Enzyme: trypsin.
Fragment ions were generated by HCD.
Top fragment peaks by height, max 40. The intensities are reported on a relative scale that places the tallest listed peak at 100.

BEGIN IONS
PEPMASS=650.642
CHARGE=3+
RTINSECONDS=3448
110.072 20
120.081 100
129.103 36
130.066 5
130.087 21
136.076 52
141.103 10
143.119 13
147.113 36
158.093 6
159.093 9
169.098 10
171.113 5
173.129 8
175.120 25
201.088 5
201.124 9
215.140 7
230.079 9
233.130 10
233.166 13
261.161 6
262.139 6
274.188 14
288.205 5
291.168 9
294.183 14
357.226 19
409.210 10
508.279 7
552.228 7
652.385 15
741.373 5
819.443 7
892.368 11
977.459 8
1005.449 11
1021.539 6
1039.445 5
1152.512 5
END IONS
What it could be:
1. NDVMGQFHDALYLGDVR	90%
Mods: none
Molecular formula: C85H128N24O27S
Theoretical neutral mass: 1948.9101 Da
Intensity explained: 43%
Bonds covered: 4 of 16
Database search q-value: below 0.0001
Matched peaks: 175.120 y(1); 274.188 y(2); 1021.539 y(9); 230.079 b(2); 158.093 y(1)-17; 143.119 internal-LG-28; 171.113 internal-LG; 110.072 immonium H; 120.081 immonium F; 136.076 immonium Y